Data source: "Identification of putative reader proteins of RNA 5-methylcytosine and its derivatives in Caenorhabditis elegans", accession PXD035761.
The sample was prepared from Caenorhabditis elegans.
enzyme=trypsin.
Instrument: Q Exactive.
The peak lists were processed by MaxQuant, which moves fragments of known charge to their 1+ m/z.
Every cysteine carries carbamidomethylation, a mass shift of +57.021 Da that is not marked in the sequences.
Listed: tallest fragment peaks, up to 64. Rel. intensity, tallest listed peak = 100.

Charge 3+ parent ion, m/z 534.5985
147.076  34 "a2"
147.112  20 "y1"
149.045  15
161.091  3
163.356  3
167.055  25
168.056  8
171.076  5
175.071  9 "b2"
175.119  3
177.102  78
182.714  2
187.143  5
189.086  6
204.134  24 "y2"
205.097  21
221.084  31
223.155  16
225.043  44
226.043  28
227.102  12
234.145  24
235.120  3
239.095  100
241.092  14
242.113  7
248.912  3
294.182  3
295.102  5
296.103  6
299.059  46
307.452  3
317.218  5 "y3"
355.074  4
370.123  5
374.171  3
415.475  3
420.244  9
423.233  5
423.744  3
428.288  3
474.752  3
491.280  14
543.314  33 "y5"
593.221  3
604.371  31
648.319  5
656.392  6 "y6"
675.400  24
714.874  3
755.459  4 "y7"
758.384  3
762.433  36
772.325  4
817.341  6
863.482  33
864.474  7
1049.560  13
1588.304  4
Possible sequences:
1) SSEDQHYVLPEIGK | 99%
Molecular formula: C70H108N18O25; Calculated mass: 1600.7733 Da; Precursor mass error: +0.2 ppm; Explained intensity: 15%; Bond coverage: 7 of 13; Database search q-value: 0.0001; Source protein: Nucleolar protein 6 (nol-6, Q95XY4); Organism: Caenorhabditis elegans; Precursor neutral mass: 1600.774 Da; Order not shown by the fragments: E3-Y7, P10-E11